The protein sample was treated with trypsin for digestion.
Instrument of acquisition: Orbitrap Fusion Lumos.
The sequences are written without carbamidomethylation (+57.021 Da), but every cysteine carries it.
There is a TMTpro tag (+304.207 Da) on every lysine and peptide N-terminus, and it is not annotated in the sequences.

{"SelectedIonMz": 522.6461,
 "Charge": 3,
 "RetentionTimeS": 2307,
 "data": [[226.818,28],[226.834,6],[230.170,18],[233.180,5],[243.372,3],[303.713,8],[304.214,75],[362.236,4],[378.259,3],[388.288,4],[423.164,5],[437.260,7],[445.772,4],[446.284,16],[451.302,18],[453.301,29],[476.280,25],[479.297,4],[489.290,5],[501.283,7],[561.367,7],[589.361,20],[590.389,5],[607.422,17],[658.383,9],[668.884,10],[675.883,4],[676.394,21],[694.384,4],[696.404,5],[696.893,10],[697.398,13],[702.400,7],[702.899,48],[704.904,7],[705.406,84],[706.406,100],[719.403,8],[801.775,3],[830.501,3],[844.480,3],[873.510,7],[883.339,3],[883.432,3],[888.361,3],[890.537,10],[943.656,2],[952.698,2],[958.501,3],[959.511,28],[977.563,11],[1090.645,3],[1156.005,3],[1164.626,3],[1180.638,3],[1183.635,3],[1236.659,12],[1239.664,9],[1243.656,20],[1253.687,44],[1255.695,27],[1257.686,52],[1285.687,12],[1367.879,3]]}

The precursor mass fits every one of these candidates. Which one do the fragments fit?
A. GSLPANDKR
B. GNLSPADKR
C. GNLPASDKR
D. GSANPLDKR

Option: B; peptide: GNLSPADKR. The b and y ion matches total 6 for A, 14 for B, 11 for C and 6 for D.

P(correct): 99%
Assignments:
* 304.214 = y2++
* 362.236 = b1
* 437.260 = y5-NH3++
* 445.772 = y5++
* 476.280 = b2
* 489.290 = y6++
* 561.367 = a3
* 589.361 = b3
* 590.389 = y2-NH3
* 607.422 = y2
* 658.383 = b4-H2O
* 676.394 = b4
* 696.404 = b8++
* 844.480 = b6
* 873.510 = y5-NH3
* 890.537 = y5
* 959.511 = b7
* 977.563 = y6
* 1090.645 = y7